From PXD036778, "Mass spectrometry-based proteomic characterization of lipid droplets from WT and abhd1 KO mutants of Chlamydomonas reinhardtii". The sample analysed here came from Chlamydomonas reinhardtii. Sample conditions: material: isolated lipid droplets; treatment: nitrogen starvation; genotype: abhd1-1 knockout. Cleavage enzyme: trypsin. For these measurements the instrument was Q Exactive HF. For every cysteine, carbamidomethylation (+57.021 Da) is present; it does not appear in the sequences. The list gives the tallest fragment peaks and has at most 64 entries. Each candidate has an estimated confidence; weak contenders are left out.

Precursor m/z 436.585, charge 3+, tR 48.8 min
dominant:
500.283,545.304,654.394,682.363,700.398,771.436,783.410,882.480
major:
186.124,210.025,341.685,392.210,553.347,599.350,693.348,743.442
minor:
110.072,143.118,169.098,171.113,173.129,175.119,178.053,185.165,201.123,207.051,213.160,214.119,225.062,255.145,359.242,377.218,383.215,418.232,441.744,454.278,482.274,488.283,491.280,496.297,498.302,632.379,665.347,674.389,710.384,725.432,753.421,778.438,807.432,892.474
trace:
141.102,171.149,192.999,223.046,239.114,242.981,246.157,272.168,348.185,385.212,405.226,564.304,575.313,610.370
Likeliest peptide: NVLVVTHGEALR
Certainty: 0.99
Modifications: none
Formula: C57H98N18O17
Calculated monoisotopic mass: 1306.7357 Da
Protein match: Phosphoglycerate mutase-like protein (CHLRE_03g165900v5, A0A2K3DWR3)
Position in protein: 231-242
Stretches of unproven order: N1-V2, A10-L11
Annotation:
783.410  y7
545.304  y5
882.480  y8
682.363  y6
341.685  y6^2
392.210  y7^2
186.124  a2
441.744  y8^2
491.280  y9^2
175.119  y1
359.242  y3
482.274  y9-H2O^2
488.283  y4
214.119  b2
110.072  H immonium